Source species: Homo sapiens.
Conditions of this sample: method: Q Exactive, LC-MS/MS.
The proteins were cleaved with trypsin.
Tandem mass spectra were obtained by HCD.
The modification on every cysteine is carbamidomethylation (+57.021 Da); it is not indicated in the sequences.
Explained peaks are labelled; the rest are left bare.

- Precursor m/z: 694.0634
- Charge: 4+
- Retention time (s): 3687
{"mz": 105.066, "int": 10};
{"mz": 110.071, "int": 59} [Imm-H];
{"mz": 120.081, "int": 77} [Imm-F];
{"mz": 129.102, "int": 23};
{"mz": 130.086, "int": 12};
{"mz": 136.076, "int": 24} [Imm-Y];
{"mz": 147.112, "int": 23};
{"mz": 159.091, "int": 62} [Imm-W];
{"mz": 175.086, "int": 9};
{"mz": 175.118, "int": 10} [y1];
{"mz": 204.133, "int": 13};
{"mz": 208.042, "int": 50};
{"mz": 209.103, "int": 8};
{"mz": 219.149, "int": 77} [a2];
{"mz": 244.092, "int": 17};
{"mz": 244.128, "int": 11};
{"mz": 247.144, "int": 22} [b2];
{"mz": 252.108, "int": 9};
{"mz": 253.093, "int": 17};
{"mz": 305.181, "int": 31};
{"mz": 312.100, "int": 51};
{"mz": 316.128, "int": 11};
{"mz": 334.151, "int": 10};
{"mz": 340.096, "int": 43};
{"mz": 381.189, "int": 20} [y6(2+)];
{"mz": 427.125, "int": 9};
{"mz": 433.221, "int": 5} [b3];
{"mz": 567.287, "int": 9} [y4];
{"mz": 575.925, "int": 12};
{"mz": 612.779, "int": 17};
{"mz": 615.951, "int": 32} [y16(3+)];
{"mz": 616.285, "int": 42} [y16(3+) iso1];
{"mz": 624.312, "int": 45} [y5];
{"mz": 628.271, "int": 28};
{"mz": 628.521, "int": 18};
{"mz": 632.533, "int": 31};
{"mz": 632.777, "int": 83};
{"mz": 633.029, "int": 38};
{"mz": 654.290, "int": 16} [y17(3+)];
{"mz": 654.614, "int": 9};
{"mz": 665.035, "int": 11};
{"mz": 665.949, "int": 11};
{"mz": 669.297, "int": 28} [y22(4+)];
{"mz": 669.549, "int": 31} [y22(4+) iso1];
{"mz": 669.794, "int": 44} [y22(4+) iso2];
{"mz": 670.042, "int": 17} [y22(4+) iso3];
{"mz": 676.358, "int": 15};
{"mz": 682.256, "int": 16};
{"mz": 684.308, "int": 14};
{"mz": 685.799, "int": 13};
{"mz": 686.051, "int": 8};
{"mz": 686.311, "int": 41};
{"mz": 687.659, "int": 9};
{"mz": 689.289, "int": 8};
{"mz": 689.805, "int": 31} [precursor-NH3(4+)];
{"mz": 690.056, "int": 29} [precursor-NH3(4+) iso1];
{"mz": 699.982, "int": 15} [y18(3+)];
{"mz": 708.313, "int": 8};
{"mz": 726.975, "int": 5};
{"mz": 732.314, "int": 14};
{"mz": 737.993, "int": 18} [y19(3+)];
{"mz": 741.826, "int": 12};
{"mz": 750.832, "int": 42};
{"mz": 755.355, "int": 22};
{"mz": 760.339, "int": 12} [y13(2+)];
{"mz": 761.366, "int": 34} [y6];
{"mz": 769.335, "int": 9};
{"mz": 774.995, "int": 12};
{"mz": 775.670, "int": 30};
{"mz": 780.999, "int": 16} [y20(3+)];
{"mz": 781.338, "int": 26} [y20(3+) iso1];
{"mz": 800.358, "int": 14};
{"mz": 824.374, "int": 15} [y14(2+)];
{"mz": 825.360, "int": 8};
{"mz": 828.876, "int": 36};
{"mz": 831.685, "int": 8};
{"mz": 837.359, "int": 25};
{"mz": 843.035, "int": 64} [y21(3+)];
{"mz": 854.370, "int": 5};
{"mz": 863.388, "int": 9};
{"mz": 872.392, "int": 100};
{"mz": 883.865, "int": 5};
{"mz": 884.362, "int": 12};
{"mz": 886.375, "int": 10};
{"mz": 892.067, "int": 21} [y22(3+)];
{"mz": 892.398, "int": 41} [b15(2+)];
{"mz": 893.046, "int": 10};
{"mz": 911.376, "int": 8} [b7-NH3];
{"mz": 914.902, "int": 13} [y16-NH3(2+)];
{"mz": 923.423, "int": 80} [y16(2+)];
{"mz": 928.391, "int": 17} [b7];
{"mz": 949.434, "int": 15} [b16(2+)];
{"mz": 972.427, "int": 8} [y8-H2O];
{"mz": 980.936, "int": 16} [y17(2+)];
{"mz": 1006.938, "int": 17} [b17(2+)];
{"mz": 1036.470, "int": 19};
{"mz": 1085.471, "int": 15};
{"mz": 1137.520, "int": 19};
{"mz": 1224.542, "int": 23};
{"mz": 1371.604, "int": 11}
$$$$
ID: VFWENHDPTQGMRQGNDHGTQYR
Assignment confidence: high, 99%
Mods: none | Molecular formula: C118H169N39O38S | Precursor mass error: +1.2 ppm | Share of listed intensity explained: 48% | Species: Homo sapiens | Order not fixed by the main ion series: P8-T9, G11-G15, T20-Y22